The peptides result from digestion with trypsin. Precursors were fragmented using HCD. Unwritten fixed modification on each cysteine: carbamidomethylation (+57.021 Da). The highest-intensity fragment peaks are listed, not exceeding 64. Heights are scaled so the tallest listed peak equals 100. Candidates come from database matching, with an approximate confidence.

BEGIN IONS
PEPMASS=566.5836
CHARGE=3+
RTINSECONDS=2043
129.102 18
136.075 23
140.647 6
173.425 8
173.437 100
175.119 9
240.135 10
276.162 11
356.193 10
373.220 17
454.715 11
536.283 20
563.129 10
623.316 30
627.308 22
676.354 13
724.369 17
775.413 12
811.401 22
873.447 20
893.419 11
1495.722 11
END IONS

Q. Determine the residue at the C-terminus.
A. R, that is, arginine.

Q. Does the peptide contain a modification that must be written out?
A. None to report.

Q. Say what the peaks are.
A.
* 136.075 = imm Y
* 175.119 = y1
* 356.193 = y3-NH3
* 373.220 = y3
* 536.283 = y4
* 623.316 = y5
* 724.369 = y6
* 811.401 = y7

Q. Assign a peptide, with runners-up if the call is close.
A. {"CTTHHSYSTSYPTR": 0.99}

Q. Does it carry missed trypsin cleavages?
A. There are none.